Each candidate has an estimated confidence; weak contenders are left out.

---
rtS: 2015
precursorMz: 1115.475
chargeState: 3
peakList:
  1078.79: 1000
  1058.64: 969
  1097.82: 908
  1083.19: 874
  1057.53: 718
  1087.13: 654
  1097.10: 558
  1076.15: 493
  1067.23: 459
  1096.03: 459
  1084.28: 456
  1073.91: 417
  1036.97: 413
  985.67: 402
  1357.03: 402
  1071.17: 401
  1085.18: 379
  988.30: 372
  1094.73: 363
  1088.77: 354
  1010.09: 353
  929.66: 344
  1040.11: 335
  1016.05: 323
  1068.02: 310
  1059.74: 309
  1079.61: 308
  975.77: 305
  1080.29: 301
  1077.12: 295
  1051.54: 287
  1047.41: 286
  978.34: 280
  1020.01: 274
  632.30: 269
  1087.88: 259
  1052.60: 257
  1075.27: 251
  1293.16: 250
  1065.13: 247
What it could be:
* TAM[+31.9898]STPHVAEPAENEQDEQDENGAEASADLR - long shot, 35%
Precursor neutral mass: 3343.403 Da
Peak identities: y(6) = 632.30; b(18)^2+ = 985.67; y(19)-18^2+ = 1051.54; b(10) = 1057.53; y(20)^2+ = 1096.03; b(25)^2+ = 1357.03

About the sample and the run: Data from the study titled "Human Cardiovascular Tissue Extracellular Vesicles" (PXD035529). Sample details: organism: Homo sapiens; material: carotid artery tissue extracellular vesicles. Proteins were proteolysed with trypsin. Spectra from Orbitrap Fusion Lumos, fragmentation method CID. Fragments were measured at unit resolution, so match them within 0.5 m/z.